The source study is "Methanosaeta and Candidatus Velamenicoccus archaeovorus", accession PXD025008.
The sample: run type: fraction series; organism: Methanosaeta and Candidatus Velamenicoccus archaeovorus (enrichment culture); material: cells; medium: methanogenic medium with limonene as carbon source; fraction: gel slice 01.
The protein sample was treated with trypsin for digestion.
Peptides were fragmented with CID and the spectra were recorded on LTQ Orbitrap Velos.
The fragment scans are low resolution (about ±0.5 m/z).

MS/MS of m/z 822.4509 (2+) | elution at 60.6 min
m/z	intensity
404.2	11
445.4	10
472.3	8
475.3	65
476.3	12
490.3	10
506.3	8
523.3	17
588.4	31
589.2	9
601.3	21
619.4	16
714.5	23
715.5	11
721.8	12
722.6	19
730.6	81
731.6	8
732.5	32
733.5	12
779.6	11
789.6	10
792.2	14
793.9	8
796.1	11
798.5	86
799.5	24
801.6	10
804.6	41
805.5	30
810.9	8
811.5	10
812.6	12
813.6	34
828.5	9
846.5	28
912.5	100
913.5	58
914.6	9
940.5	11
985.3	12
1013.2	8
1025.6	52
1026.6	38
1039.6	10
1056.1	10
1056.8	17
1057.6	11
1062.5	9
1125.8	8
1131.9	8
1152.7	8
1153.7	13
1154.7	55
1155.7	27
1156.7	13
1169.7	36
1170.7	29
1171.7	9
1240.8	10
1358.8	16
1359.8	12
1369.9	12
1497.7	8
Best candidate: ALTGFEINPIIAEQK
Confidence in the match: 99%
Modified residues: none | Chemical formula: C75H122N18O23 | Mass error: -3.5 ppm | Matched intensity: 72% | Precursor neutral mass: 1642.887 Da | Stretches of unproven order: A1-L2, G4-F5, P9-I10, Q14-K15
Peak annotations:
404.2	11	y3
445.4	10	?
472.3	8	b5-H2O
475.3	65	y4
476.3	12	y4 isotope
490.3	10	b5
506.3	8	?
523.3	17	?
588.4	31	y5
589.2	9	y5 isotope
601.3	21	?
619.4	16	b6
714.5	23	b7-H2O
715.5	11	b7-H2O isotope
721.8	12	?
722.6	19	?
730.6	81	y13++
731.6	8	?
732.5	32	b7
733.5	12	b7 isotope
779.6	11	?
789.6	10	?
792.2	14	?
793.9	8	?
796.1	11	?
798.5	86	y7
799.5	24	y7 isotope
801.6	10	?
804.6	41	?
805.5	30	?
810.9	8	?
811.5	10	?
812.6	12	?
813.6	34	precursor-H2O++
828.5	9	b8-H2O
846.5	28	b8
912.5	100	y8
913.5	58	y8 isotope
914.6	9	?
940.5	11	?
985.3	12	?
1013.2	8	?
1025.6	52	y9
1026.6	38	y9 isotope
1039.6	10	b10-NH3
1056.1	10	?
1056.8	17	b10
1057.6	11	b10 isotope
1062.5	9	?
1125.8	8	?
1131.9	8	?
1152.7	8	b11-NH3
1153.7	13	?
1154.7	55	y10
1155.7	27	y10 isotope
1156.7	13	?
1169.7	36	b11
1170.7	29	b11 isotope
1171.7	9	?
1240.8	10	b12
1358.8	16	y12
1359.8	12	y12 isotope
1369.9	12	b13
1497.7	8	?